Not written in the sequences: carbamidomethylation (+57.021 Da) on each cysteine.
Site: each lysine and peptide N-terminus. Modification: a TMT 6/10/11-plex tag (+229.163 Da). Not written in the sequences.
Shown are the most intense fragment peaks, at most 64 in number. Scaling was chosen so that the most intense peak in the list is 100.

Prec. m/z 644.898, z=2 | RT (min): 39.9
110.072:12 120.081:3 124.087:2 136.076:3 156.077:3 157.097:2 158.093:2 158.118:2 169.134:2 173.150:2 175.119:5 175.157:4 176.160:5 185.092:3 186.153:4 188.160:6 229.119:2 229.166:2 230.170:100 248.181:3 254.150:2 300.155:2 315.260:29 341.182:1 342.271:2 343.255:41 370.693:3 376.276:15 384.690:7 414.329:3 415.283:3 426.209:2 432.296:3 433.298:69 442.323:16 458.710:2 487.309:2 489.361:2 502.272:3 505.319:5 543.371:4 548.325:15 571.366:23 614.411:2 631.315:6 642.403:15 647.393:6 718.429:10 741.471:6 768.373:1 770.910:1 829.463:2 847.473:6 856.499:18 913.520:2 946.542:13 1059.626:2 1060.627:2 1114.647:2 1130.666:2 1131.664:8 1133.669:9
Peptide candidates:
* IVEAVDGK (50%)
* LVEAVDGK (50%)
Explained peaks (first sequence): 229.119 VE internal; 230.170 whole tag; 300.155 VEA internal; 315.260 a1; 343.255 b1; 376.276 y1; 414.329 a2; 433.298 y2; 442.323 b2; 543.371 a3; 548.325 y3; 571.366 b3; 614.411 a4; 642.403 b4; 647.393 y4; 718.429 y5; 741.471 b5; 829.463 y6-H2O; 847.473 y6; 856.499 b6; 913.520 b7; 946.542 y7

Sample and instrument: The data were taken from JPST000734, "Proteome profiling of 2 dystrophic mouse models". Organism: Mus musculus. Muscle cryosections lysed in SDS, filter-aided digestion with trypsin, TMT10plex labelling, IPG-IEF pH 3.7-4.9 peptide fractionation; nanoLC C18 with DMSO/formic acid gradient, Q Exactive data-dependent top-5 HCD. Digestion of the proteins employed trypsin. The spectra come from Q Exactive, and fragmentation was by HCD.